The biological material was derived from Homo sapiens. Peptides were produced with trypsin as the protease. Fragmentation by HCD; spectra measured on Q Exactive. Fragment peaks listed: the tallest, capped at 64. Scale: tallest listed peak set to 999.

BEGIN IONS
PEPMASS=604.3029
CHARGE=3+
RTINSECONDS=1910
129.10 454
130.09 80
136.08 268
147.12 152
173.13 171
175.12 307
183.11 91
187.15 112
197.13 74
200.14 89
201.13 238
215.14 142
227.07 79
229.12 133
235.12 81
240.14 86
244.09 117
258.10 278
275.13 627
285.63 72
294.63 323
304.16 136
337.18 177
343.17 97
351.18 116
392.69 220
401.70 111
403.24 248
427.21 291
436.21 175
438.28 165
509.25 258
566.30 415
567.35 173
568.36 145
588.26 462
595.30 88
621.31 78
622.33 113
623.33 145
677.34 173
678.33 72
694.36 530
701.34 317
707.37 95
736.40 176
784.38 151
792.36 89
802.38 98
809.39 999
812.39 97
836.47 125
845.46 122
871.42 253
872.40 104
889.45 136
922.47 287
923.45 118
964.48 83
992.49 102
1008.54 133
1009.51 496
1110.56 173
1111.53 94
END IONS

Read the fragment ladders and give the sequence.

From precursor m/z 604.3029 and charge 3+, the neutral mass comes to 1809.887 Da.

y ions: C-terminus first, starting mass water plus a proton (19.018):
y1 175.12: +156.10 = R
y2 304.16: +129.04 = E
y3 403.24: +99.08 = V
y4 566.30: +163.06 = Y
y5 694.36: +128.06 = Q
y6 809.39: +115.03 = D
y7 922.47: +113.08 = L/I
y8 1009.51: +87.04 = S
y9 1110.56: +101.05 = T
MH+ minus the last y ion: 700.33 = a gap, left open

b series from the N-terminal end, starting value H+ (1.007):
b2 275.13: +274.12 = tentatively H + H
b(n) 588.26: +313.13 = a gap, left open
b(n) 701.34: +113.08 = L/I

Combined: <gap 274.12><gap 313.13>LTSLDQYVER. These steps give only the mass of each gap. Any L could be I.

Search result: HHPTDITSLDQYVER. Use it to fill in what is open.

274.12 = HH (calculated 274.118)
313.13 = PTD (calculated 313.127)
The whole peptide comes to 1809.865 Da, against 1809.887 measured.

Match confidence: 0.99
Peak labels:
imm. Y: 136.08
SL-CO internal: 173.13
y1: 175.12
SL-H2O internal: 183.11
IT-CO internal: 187.15
IT-H2O internal: 197.13
SL internal: 201.13
IT internal: 215.14
DI internal: 229.12
DQ internal: 244.09
b2: 275.13
b5-H2O++: 285.63
b5++: 294.63
y2: 304.16
b6++: 351.18
b7-H2O++: 392.69
b7++: 401.70
y3: 403.24
b8-H2O++: 436.21
y4: 566.30
b5: 588.26
y5-NH3: 677.34
y5: 694.36
b6: 701.34
b7-H2O: 784.38
y6-NH3: 792.36
y6: 809.39
b8-H2O: 871.42
y7: 922.47
y8: 1009.51
y9: 1110.56